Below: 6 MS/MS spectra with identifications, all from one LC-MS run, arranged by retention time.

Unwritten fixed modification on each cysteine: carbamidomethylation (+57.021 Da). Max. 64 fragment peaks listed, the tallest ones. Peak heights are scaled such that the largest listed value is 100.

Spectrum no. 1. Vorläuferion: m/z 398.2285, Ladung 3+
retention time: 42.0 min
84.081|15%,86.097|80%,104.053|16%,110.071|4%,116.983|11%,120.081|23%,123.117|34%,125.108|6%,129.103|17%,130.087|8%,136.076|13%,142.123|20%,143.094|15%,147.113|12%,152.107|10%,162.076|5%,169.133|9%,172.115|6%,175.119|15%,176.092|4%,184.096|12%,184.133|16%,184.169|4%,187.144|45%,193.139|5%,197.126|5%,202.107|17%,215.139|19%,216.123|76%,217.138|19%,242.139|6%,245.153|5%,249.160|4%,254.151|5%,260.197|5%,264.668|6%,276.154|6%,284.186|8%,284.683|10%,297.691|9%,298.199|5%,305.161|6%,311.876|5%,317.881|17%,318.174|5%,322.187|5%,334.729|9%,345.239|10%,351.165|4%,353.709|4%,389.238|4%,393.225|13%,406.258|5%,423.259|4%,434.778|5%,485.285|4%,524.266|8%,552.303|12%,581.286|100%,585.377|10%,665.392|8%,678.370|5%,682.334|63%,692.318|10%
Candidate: FKPNPSVYLK [good]
Organism: Ectocarpus siliculosus
Residues whose order the peaks leave open: F1-N4, P5-V7
Labelled peaks:
| m/z | ion |
|---|---|
| 147.113 | y1 +K |
| 260.197 | y2 +L |
| 423.259 | y3 +Y |
| 353.709 | y6²⁺ +PSV |
| 129.103 | y1-H2O |
| 130.087 | y1-NH3 |
| 84.081 | immonium K-NH3 |
| 86.097 | immonium L/I |
| 120.081 | immonium F |
| 136.076 | immonium Y |

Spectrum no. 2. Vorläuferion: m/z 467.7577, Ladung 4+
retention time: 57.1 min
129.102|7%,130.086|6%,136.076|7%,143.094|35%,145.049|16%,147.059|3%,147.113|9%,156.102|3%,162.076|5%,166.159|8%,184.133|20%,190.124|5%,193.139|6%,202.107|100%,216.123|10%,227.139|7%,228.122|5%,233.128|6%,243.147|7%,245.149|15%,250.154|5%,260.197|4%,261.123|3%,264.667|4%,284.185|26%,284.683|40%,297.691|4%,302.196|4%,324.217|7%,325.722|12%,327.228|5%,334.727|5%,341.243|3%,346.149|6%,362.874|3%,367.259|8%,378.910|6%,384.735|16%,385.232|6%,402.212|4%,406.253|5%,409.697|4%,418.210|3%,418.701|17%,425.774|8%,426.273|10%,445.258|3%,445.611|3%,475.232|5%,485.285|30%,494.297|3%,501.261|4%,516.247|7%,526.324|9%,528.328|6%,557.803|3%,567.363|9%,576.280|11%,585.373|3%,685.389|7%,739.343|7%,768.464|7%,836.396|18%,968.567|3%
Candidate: ALRLEDM(ox)RIPYAYLK [good]
Organism: Ectocarpus siliculosus
Residues whose order the peaks leave open: A1-R8, P10-Y11, A12-Y13
Labelled peaks:
| m/z | ion |
|---|---|
| 147.113 | y1 +K |
| 260.197 | y2 +L |
| 494.297 | y4 +AY |
| 501.261 | b8²⁺ |
| 557.803 | b9²⁺ +I |
| 129.102 | y1-H2O |
| 130.086 | y1-NH3 |
| 136.076 | immonium Y |

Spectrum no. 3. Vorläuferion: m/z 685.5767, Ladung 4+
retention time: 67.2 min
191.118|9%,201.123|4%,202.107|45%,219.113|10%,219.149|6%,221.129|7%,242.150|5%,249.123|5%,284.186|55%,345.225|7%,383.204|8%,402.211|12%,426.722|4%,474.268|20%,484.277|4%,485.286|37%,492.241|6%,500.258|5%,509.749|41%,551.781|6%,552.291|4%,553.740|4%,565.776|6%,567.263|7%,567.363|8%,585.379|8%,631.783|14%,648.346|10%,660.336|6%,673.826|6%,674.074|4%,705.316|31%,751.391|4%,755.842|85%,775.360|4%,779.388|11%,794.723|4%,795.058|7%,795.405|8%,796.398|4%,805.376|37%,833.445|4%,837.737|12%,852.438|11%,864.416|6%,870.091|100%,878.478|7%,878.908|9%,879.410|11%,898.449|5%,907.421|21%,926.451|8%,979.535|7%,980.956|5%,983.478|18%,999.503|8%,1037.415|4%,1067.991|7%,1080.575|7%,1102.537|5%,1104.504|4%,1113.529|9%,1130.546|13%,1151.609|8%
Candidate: MPERPPAFGFVTFEDSRDADEAVR [firm]
Organism: Ectocarpus siliculosus
Residues whose order the peaks leave open: P5-A7, S16-R17, A19-D20, A22-R24
Labelled peaks:
| m/z | ion |
|---|---|
| 345.225 | y3 +AVR |
| 474.268 | y4 +E |
| 660.336 | y6 +AD |
| 775.360 | y7 +D |
| 509.749 | y9²⁺ +SR |
| 567.263 | y10²⁺ +D |
| 631.783 | y11²⁺ +E |
| 705.316 | y12²⁺ +F |
| 755.842 | y13²⁺ +T |
| 805.376 | y14²⁺ +V |
| 878.908 | y15²⁺ +F |
| 907.421 | y16²⁺ +G |
| 980.956 | y17²⁺ +F |
| 1113.529 | y20²⁺ +PPA |
| 794.723 | y21³⁺ +R |
| 837.737 | y22³⁺ +E |
| 870.091 | y23³⁺ +P |
| 779.388 | b7 |
| 926.451 | b8 +F |
| 983.478 | b9 +G |
| 492.241 | b9²⁺ |
| 1130.546 | b10 +F |
| 565.776 | b10²⁺ |
| 751.391 | a7 |
| 191.118 | internal AF-CO |
| 201.123 | internal VT |
| 219.113 | internal AF |
| 221.129 | internal TF-CO |
| 249.123 | internal TF |
| 383.204 | internal PER |
| 648.346 | internal PERPPA |
| 795.058 | y21³⁺ isotope |
| 879.410 | y15²⁺ isotope |

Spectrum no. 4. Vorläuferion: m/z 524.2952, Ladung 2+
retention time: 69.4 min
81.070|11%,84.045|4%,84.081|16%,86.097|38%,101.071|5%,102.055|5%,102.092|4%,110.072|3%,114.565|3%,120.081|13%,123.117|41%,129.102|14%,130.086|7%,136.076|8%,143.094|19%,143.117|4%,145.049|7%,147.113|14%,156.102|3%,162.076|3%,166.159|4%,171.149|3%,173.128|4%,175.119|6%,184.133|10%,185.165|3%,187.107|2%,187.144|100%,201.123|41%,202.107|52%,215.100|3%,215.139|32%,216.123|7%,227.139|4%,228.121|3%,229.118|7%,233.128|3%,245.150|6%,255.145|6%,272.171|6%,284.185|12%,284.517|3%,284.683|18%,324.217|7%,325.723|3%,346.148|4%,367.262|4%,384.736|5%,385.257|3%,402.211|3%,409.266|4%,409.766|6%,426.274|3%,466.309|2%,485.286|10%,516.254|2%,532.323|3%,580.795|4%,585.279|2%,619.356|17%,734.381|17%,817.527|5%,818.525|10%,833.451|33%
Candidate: TIVDSFLPR [firm]
Organism: Ectocarpus siliculosus
Residues whose order the peaks leave open: T1-I2
Labelled peaks:
| m/z | ion |
|---|---|
| 175.119 | y1 +R |
| 272.171 | y2 +P |
| 385.257 | y3 +L |
| 532.323 | y4 +F |
| 619.356 | y5 +S |
| 734.381 | y6 +D |
| 833.451 | y7 +V |
| 215.139 | b2 +TI |
| 255.145 | y2-NH3 |
| 187.144 | a2 |
| 86.097 | immonium L/I |
| 120.081 | immonium F |

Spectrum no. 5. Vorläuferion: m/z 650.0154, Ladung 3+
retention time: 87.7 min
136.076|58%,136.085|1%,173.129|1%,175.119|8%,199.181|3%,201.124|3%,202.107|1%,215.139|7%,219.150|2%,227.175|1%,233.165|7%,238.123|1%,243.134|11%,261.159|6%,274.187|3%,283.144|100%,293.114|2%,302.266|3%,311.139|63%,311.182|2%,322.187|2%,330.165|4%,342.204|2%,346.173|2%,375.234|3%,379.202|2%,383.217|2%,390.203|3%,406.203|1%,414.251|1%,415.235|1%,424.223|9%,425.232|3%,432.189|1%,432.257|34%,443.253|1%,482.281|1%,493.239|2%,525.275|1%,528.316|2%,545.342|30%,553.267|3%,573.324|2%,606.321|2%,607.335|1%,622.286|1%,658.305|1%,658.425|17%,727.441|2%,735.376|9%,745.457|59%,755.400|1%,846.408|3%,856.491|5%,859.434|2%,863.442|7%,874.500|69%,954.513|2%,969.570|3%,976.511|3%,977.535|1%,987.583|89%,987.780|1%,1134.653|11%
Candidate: VFGQAEGLGLLQGNLEFR [good]
Organism: Ectocarpus siliculosus
Residues whose order the peaks leave open: V1-G9, G13-E16
Labelled peaks:
| m/z | ion |
|---|---|
| 175.119 | y1 +R |
| 322.187 | y2 +F |
| 735.376 | y6 |
| 863.442 | y7 +Q |
| 976.511 | y8 +L |
| 859.434 | b9 |
| 846.408 | y7-NH3 |
| 954.513 | b10-H2O |
| 219.150 | a2 |
Another precursor seems to contribute: YFLESLLGTVR, charge 2, m/z 649.36; its peaks: y2 274.187, b2 311.139, y3 375.234, b3 424.223, y4 432.257, y5 545.342, b4 553.267, y6 658.425, y7 745.457, y8 874.500, y9 987.583, y10 1134.653

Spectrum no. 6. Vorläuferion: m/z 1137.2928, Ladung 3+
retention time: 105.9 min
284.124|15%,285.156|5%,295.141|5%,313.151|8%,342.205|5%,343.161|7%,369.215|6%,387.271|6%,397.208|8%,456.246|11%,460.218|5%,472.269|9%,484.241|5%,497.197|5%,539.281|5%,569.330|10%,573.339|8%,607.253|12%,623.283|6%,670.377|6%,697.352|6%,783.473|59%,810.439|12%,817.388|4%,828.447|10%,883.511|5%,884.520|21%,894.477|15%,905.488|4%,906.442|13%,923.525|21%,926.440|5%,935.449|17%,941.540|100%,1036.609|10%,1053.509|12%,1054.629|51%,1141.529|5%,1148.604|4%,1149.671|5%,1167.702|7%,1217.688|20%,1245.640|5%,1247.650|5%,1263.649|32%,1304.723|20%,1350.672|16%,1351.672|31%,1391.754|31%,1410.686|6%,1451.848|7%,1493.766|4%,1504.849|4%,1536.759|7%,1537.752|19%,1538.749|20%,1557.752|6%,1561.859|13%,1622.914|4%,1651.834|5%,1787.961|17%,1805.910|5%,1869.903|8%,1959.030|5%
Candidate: LIDAGVTGTILLGNIGNPEGLSSYIGTPLGEIVR [firm]
Organism: Ectocarpus siliculosus
Residues whose order the peaks leave open: L1-D3, A4-V6, G8-T9, G13-I15, G16-N17, P18-E19, Y24-G26, P28-L29, G30-E31, I32-R34
Labelled peaks:
| m/z | ion |
|---|---|
| 387.271 | y3 +IVR |
| 573.339 | y5 +GE |
| 783.473 | y7 +PL |
| 884.520 | y8 +T |
| 1217.688 | y11 +YIG |
| 1304.723 | y12 +S |
| 1391.754 | y13 +S |
| 1504.849 | y14 +L |
| 1561.859 | y15 +G |
| 1787.961 | y17 +PE |
| 894.477 | y17²⁺ |
| 1959.030 | y19 +GN |
| 342.205 | b3 +LID |
| 569.330 | b6 +AGV |
| 670.377 | b7 +T |
| 828.447 | b9 +GT |
| 941.540 | b10 +I |
| 1054.629 | b11 +L |
| 1167.702 | b12 +L |
| 1451.848 | b15 +GNI |
| 1622.914 | b17 +GN |
| 810.439 | b9-H2O |
| 923.525 | b10-H2O |
| 1036.609 | b11-H2O |
| 284.124 | internal PEG |
| 285.156 | internal LGN |
| 343.161 | internal DAGV |
| 369.215 | internal IGTP |
| 397.208 | internal PEGL |
| 484.241 | internal PEGLS |

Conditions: The sample material stems from Ectocarpus siliculosus. Histones acid-extracted from isolated nuclei, TCA-precipitated, separated on 14% SDS-PAGE; bands excised and digested with trypsin/LysC (or chymotrypsin, ArgC, elastase); nanoLC-MS/MS on Q Exactive HF-X or TripleTOF 6600, Mascot search. Sample conditions: strain: Ec32; material: histones from isolated nuclei; extract: acid-extracted histones, SDS-PAGE gel band, protease digest. The digest was prepared with trypsin. Mass spectrometer: Q Exactive HF-X. Fragmentation method: HCD.